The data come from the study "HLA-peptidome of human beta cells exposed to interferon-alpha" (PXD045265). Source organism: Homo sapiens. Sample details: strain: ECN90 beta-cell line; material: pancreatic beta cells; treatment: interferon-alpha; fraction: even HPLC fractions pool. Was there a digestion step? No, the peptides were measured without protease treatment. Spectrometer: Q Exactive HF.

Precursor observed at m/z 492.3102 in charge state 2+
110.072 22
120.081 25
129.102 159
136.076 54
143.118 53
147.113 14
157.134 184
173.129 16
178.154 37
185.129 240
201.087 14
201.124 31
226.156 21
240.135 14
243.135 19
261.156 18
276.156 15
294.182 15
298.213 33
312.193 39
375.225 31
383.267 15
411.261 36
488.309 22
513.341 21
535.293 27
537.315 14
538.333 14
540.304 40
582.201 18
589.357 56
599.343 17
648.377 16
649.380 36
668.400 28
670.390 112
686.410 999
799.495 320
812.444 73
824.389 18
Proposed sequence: ALLPTIVEK (confident, 99%)
Chemical formula: C46H82N10O13
Matched intensity: 76%
Bond coverage: 7 of 8
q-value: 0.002
Protein match: PAX3- and PAX7-binding protein 1 (PAXBP1, Q9Y5B6)
Observed mass: 982.606 Da
Order taken from the database: A1-L2
Peak identities:
- 686.410: y6
- 799.495: y7
- 185.129: b2
- 157.134: a2
- 129.102: y1-18
- 589.357: y5
- 540.304: int. PTIVE
- 312.193: int. LPT
- 411.261: int. PTIV
- 298.213: b3
- 375.225: y3
- 668.400: y6-18
- 488.309: y4
- 276.156: y2
- 294.182: int. LPT-18
- 147.113: y1